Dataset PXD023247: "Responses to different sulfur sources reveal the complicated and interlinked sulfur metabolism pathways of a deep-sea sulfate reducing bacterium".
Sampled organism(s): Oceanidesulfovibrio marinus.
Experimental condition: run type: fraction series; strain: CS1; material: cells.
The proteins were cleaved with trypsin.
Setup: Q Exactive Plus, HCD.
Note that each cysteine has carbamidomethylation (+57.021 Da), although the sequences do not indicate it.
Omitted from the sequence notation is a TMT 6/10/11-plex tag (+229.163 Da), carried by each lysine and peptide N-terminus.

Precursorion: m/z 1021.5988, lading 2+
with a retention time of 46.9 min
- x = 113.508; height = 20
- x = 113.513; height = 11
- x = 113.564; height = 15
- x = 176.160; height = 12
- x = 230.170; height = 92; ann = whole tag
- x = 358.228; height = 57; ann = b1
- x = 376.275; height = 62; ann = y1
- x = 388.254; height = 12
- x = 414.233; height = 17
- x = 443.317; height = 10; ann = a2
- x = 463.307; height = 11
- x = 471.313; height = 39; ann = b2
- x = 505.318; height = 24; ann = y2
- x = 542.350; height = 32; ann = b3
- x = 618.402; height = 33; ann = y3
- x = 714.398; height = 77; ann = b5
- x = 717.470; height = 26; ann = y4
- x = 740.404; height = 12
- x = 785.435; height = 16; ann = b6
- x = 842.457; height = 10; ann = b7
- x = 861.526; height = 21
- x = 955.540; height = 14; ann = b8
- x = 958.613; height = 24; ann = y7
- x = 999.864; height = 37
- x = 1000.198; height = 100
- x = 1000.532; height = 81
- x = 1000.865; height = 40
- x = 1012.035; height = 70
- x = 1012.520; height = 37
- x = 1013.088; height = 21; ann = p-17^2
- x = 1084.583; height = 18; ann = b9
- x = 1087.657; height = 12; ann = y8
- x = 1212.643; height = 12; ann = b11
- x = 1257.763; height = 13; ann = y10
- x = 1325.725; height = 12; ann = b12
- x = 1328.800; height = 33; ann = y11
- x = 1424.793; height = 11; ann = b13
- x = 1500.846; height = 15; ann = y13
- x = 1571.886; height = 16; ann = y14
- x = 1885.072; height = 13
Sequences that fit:
- QIAGN[Deamidated]AGLEGAIVLEK [very high]
Formula: C85[13C]8H158N20[15N]2O28; Monoisotopic mass: 2041.1825 Da; Precursor mass error: +0.3 ppm; Protein: Chaperonin GroEL (groL, A0A6P1ZMB9); Protein positions: 452-467; Protein's organism: Oceanidesulfovibrio marinus; Precursor neutral mass: 2041.183 Da